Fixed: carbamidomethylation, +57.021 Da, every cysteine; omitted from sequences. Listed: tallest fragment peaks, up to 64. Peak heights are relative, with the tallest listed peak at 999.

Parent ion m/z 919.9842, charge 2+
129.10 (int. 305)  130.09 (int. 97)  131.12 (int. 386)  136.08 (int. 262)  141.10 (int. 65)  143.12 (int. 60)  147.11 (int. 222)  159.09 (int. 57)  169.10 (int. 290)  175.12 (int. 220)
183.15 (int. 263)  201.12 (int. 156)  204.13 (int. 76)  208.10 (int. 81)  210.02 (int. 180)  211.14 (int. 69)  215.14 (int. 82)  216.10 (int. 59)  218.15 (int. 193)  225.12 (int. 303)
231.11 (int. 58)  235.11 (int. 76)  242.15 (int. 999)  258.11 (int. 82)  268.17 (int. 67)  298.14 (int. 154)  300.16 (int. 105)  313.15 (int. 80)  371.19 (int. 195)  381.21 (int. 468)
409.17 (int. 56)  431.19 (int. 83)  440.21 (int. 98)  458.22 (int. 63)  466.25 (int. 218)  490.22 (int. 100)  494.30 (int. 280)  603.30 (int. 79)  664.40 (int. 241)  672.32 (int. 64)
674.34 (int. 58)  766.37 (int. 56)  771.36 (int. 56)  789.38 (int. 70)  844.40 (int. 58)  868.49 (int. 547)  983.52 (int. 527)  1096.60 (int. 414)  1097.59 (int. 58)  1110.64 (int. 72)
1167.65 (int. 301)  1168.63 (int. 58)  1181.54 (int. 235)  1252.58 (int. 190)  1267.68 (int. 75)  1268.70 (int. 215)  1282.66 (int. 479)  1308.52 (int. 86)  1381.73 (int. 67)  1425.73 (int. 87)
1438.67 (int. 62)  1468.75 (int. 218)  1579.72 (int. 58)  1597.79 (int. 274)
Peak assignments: 147.11 y1+, 218.15 y2+, 381.21 y3+, 494.30 y4+, 664.40 y6+, 868.49 y8+, 983.52 y9+, 1096.60 y10+, 1167.65 y11+, 1282.66 y12+, 1381.73 y13+, 242.15 b2+, 371.19 b3+, 458.22 b4+, 672.32 b6+, 129.10 y1-H2O+, 130.09 y1-NH3+, 201.12 y2-NH3+, 225.12 b2-NH3+, 440.21 b4-H2O+, 235.11 int(YA), 258.11 int(QE), 300.16 int(DAL), 136.08 imm Y
Peptide: LQESVDALDGFGLIYAK
Conf.: confident, 99%
Also possible: none in contention
PTMs: none; Chemical formula: C84H131N19O27; Bond coverage: 13 of 16; Order taken from the database: L1-Q2, G10-F11, G12-L13

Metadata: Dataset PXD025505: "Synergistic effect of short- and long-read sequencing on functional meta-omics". Sample conditions: organism: human gut metagenome; material: feces; clinical group: healthy; extract: protein fraction from sequential DNA/RNA/protein extraction, in-gel tryptic digest. The protein sample was treated with trypsin for digestion. MS used: Q Exactive HF.